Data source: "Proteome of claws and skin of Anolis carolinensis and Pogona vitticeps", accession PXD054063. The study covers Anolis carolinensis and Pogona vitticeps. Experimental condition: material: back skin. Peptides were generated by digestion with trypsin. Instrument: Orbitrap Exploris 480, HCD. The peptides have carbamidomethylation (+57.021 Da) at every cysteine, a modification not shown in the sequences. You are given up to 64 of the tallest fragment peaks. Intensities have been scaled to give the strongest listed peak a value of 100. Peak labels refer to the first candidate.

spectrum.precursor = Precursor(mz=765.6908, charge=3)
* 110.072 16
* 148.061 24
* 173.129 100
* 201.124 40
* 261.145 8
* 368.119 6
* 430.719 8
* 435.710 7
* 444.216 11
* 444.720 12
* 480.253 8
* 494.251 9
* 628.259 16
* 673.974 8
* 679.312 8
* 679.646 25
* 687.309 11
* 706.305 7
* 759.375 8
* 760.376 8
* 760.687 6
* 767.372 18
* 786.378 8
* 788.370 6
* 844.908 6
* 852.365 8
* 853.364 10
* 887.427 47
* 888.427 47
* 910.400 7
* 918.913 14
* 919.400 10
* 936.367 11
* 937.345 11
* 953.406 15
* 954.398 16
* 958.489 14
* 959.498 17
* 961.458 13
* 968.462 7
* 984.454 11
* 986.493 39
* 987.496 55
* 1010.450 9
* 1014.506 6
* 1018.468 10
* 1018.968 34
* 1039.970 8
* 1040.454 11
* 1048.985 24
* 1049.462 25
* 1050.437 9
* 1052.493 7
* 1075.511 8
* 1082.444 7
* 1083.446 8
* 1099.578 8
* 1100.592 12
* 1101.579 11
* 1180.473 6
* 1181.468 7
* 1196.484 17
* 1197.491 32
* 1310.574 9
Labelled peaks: 110.072 H immonium; 148.061 y1; 173.129 a2; 201.124 b2; 261.145 y2; 368.119 int HDD; 444.216 b8(2+); 444.720 b8(2+)+i; 628.259 y5; 887.427 b8; 888.427 b8+i; 953.406 y8; 986.493 b9; 1082.444 y9; 1083.446 y9+i; 1099.578 b10; 1196.484 y10
Candidate sequences:
1. TVETRDGQVINETSHHDDLE 0.99
Mods: none | Precursor error: +4.1 ppm | Matched intensity: 42% | Backbone bonds with an ion: 9 of 19 | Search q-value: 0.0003 | Precursor neutral mass: 2294.051 Da | Residues the ladder does not order: T1-V2, E3-Q8, T13-H15, H16-D18